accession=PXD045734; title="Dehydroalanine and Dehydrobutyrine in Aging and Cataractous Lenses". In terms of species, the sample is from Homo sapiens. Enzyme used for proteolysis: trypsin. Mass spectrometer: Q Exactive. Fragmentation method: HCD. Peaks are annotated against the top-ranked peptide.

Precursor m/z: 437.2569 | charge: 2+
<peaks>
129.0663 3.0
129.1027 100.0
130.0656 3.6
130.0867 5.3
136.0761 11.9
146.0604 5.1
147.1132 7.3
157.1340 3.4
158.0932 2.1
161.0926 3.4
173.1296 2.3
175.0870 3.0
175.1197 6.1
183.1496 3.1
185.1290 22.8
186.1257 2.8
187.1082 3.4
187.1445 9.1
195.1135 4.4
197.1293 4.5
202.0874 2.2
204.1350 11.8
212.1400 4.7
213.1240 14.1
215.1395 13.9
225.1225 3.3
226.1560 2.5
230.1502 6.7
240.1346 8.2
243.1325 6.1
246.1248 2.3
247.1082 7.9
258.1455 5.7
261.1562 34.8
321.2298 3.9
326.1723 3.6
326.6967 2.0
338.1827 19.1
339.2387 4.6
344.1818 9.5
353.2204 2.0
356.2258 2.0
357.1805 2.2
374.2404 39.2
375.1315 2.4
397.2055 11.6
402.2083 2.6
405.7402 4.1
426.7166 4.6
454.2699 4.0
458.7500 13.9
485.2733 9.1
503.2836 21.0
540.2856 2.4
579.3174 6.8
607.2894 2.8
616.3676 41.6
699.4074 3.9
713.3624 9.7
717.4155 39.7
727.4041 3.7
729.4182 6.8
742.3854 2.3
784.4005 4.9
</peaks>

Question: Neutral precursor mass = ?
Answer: 872.499 Da, calculated as (m/z − 1.00728) × 2.

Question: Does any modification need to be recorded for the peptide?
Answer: Yes: carbamidomethylation on the N-terminus.

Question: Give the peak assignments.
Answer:
147.1132 → y1
204.1350 → y2
261.1562 → y3
374.2404 → y4
503.2836 → y5
616.3676 → y6
717.4155 → y7
258.1455 → b2
727.4041 → b7
130.0867 → y1-NH3
186.1257 → y2-H2O
187.1082 → y2-NH3
485.2733 → y5-H2O
699.4074 → y7-H2O
240.1346 → b2-H2O
353.2204 → b3-H2O
129.1027 → a1
230.1502 → a2
187.1445 → int(TL-CO)
197.1293 → int(TL-H2O)
215.1395 → int(TL)
225.1225 → int(LE-H2O)
243.1325 → int(LE)
326.1723 → int(TLE-H2O)
344.1818 → int(TLE)
357.1805 → int(ELGG)

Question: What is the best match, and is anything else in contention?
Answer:
1) [+57.0215]-VTLELGGK [highly likely]

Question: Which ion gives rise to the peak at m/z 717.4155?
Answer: The peak at m/z 717.4155 is the ion y7, which here means the last 7 residues (TLELGGK), charge 1+.

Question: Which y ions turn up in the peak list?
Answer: y1, y2, y3, y4, y5, y6 and y7.

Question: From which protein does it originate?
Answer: Aldehyde dehydrogenase 1A1 (ALDH1A1, P00352), residues 266 to 273 (other genes whose proteins hold it: 9).

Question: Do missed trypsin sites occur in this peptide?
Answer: No site was missed.